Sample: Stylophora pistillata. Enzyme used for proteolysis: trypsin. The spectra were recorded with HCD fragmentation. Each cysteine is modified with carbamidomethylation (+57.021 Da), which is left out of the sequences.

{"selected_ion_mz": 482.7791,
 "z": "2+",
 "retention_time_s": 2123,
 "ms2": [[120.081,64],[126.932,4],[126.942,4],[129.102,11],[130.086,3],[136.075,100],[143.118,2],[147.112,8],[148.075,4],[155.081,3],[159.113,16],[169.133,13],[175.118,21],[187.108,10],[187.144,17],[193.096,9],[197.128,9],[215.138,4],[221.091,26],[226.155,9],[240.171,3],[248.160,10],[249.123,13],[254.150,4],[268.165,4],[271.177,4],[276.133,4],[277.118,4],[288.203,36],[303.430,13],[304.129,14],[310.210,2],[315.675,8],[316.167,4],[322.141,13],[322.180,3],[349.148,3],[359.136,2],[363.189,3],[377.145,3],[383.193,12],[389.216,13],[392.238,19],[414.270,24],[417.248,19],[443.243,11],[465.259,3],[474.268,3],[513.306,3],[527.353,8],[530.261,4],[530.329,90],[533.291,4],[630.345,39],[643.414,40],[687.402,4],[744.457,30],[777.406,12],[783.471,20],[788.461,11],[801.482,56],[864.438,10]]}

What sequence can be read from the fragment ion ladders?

The precursor ion at m/z 482.7791 carries charge 2+, so its neutral mass is 963.544 Da.

y series, C-terminal residue first, counted from water plus a proton (19.018):
y1 175.118: +156.100 = R
y2 288.203: +113.085 = L/I
y3 417.248: +129.045 = E
y4 530.329: +113.081 = L/I
y5 643.414: +113.085 = L/I
y6 744.457: +101.043 = T
y7 801.482: +57.025 = G
Delta (MH+ - last y): 163.07 = Y

Take a proton (1.007) as the start and read the b series from the N-terminus:
b2 221.091: +220.084 = a gap that fits G + Y (order open)
b3 322.141: +101.050 = T

The match is YGTILEIR (calculated mass 963.539 Da). Note that the steps do not separate L from I.

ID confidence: 99%
Explained peaks: 175.118 y1, 288.203 y2, 417.248 y3, 530.329 y4, 643.414 y5, 744.457 y6, 801.482 y7, 221.091 b2, 322.141 b3, 271.177 y2-NH3, 513.306 y4-NH3, 783.471 y7-H2O, 392.238 y7-H2O++, 304.129 b3-H2O, 193.096 a2, 474.268 p-NH3++, 187.144 internal-TI-CO, 197.128 internal-TI-H2O, 215.138 internal-TI, 136.075 immonium Y